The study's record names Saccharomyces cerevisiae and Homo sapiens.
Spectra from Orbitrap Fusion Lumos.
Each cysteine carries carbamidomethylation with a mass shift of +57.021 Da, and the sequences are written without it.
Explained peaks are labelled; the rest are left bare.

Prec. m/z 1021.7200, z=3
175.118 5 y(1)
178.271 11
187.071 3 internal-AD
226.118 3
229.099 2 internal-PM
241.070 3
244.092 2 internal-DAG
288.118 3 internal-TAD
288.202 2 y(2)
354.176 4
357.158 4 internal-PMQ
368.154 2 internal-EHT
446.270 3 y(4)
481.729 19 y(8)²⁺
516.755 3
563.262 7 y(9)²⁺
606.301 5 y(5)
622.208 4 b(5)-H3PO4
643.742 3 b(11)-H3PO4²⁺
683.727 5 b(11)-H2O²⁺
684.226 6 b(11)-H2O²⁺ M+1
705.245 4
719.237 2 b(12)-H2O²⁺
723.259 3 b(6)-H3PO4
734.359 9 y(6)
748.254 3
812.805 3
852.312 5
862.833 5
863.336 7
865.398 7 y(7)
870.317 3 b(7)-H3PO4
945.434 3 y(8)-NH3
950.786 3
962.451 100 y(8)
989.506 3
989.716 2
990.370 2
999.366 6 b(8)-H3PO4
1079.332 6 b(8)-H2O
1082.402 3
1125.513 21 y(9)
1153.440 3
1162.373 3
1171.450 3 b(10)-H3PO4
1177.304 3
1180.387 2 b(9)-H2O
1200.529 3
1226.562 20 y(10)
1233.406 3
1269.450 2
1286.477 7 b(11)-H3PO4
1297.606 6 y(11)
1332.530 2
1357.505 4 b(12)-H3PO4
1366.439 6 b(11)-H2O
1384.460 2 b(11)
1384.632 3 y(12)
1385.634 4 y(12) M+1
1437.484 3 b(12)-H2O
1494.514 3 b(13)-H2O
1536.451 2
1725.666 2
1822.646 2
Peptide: [+42.0106]-S[+79.9663]DEEHTFETADAGS[+79.9663]SATYPMQCSALR (60%); alternatively [+42.0106]-S[+79.9663]DEEHTFET[+79.9663]ADAGSSATYPMQCSALR (15%); alternatively [+42.0106]-SDEEHT[+79.9663]FETADAGS[+79.9663]SATYPMQCSALR (10%); alternatively [+42.0106]-S[+79.9663]DEEHTFETADAGSS[+79.9663]ATYPMQCSALR (5%)
Too few site-determining ions to place the modification firmly.